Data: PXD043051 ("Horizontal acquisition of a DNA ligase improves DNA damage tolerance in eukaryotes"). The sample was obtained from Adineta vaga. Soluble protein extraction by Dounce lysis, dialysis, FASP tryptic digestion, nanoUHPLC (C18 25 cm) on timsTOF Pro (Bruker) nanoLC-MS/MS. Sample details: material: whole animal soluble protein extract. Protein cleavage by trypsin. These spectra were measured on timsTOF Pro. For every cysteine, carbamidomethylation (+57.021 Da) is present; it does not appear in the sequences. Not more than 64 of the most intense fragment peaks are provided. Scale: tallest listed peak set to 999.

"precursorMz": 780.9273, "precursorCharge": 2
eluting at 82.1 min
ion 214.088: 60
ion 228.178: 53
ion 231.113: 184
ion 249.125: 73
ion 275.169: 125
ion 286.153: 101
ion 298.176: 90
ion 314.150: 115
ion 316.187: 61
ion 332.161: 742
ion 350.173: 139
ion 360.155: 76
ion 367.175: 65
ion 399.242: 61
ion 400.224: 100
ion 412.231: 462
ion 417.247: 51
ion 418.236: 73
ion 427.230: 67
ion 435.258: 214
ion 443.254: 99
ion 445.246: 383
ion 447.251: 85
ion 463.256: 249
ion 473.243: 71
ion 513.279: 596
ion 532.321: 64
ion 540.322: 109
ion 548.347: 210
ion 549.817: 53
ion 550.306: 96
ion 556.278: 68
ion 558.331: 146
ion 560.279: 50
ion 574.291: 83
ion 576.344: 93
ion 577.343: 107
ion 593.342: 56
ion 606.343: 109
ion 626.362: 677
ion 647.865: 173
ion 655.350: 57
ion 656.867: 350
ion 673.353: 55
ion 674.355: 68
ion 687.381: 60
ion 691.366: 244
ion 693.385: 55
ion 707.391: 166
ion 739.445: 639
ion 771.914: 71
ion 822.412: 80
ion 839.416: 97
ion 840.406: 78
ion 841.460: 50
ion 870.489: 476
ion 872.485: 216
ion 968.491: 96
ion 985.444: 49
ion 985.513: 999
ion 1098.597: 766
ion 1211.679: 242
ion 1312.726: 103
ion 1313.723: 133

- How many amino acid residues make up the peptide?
  Residues: 13.

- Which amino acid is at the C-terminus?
  Lysine, written K.

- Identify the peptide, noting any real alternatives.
  FTTLLN(deam)MLITHQK 99%

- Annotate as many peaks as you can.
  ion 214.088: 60 ?
ion 228.178: 53 ?
ion 231.113: 184 b2-H2O
ion 249.125: 73 b2
ion 275.169: 125 y2
ion 286.153: 101 ?
ion 298.176: 90 internal TTL-H2O
ion 314.150: 115 ?
ion 316.187: 61 internal TTL
ion 332.161: 742 b3-H2O
ion 350.173: 139 b3
ion 360.155: 76 ?
ion 367.175: 65 internal THQ
ion 399.242: 61 ?
ion 400.224: 100 ?
ion 412.231: 462 y3
ion 417.247: 51 ?
ion 418.236: 73 ?
ion 427.230: 67 y7-NH3²⁺
ion 435.258: 214 a4
ion 443.254: 99 ?
ion 445.246: 383 b4-H2O
ion 447.251: 85 ?
ion 463.256: 249 b4
ion 473.243: 71 internal LLN(deam)M
ion 513.279: 596 y4
ion 532.321: 64 ?
ion 540.322: 109 ?
ion 548.347: 210 a5
ion 549.817: 53 ?
ion 550.306: 96 ?
ion 556.278: 68 ?
ion 558.331: 146 b5-H2O
ion 560.279: 50 ?
ion 574.291: 83 ?
ion 576.344: 93 b5
ion 577.343: 107 ?
ion 593.342: 56 ?
ion 606.343: 109 y10²⁺
ion 626.362: 677 y5
ion 647.865: 173 y11-H2O²⁺
ion 655.350: 57 ?
ion 656.867: 350 y11²⁺
ion 673.353: 55 b6-H2O
ion 674.355: 68 ?
ion 687.381: 60 ?
ion 691.366: 244 b6
ion 693.385: 55 ?
ion 707.391: 166 y12²⁺
ion 739.445: 639 y6
ion 771.914: 71 prec-H2O²⁺
ion 822.412: 80 b7
ion 839.416: 97 ?
ion 840.406: 78 ?
ion 841.460: 50 ?
ion 870.489: 476 y7
ion 872.485: 216 ?
ion 968.491: 96 y8-NH3
ion 985.444: 49 ?
ion 985.513: 999 y8
ion 1098.597: 766 y9
ion 1211.679: 242 y10
ion 1312.726: 103 y11
ion 1313.723: 133 y11 13C

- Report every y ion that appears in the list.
  y2, y3, y4, y5, y6, y7, y8, y9, y10, y11 and y12.